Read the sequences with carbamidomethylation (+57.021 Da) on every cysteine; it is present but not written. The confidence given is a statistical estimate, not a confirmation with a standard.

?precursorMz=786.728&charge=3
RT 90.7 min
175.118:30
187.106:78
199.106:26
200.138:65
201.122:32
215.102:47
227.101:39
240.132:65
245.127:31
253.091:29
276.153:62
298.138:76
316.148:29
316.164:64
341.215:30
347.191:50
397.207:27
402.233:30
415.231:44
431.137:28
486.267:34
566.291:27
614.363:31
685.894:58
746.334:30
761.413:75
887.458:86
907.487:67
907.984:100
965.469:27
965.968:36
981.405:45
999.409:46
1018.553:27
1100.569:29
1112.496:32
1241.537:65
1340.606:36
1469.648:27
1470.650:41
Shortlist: {"DVTIHDCGTIEVEKPFAVAKE": "99%"}
Modifications: only the fixed ones | Formula: C103H164N26O35S | Theoretical neutral mass: 2357.1573 Da | Share of listed intensity explained: 64% | Cleavages seen: 12 of 20 | Protein: Peptidyl-prolyl cis-trans isomerase (PPIB, A0A671WUB1) | Species: Sparus aurata | Order not fixed by the main ion series: D1-V2, D6-T9, P15-V18, K20-E21
Peak labels: 187.106 = a2, 298.138 = b3-18, 761.413 = y7, 200.138 = internal-AK, 1241.537 = b11, 316.164 = internal-PFA, 276.153 = y2, 347.191 = y3, 215.102 = b2, 999.409 = b9, 981.405 = b9-18, 415.231 = internal-PFAV, 1470.650 = b13 iso1, 965.968 = y17^2 iso1, 1340.606 = b12, 486.267 = internal-PFAVA, 201.122 = internal-VT, 1112.496 = b10, 245.127 = internal-PF, 614.363 = internal-PFAVAK, 253.091 = internal-HD, 316.148 = b3, 566.291 = b5, 1018.553 = y9, 965.469 = y17^2, 1469.648 = b13

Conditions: Material from Sparus aurata was analysed. The sample: material: skin mucus; treatment: hypoxia. Digested with trypsin. MS used: Q Exactive.